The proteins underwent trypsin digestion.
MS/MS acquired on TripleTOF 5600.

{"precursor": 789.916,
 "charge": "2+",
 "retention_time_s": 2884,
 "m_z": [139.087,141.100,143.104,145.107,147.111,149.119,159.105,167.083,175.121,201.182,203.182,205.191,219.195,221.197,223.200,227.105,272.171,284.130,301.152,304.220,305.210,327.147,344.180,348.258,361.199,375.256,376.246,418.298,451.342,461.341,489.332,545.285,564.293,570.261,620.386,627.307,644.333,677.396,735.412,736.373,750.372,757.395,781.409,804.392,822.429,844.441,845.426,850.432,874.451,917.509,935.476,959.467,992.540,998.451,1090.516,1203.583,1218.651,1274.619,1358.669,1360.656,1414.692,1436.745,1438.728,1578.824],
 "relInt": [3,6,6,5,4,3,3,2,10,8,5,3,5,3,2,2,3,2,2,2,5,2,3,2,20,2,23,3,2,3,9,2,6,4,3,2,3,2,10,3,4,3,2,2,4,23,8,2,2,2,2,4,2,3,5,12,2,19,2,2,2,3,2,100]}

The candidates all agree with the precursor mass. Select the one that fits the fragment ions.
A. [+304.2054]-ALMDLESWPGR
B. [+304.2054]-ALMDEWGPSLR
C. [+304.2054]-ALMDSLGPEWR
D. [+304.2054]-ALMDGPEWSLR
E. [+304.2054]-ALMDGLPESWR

Selected: C, [+304.2054]-ALMDSLGPEWR. Looking at matched b and y ions, we get 9 for A, 9 for B, 14 for C, 9 for D and 11 for E.

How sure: 99%
Interpreted peaks: {"y1": 175.12, "y2-NH3": 344.18, "a1": 348.26, "y2": 361.20, "b1": 376.25, "a2": 461.34, "b2": 489.33, "y4-NH3": 570.26, "b3": 620.39, "b4": 735.41, "y6": 757.40, "precursor-NH3(2+)": 781.41, "b5": 822.43, "y7": 844.44, "b6-H2O": 917.51, "y8": 959.47, "b7": 992.54, "y9": 1090.52, "y10": 1203.58, "b9": 1218.65, "precursor": 1578.82}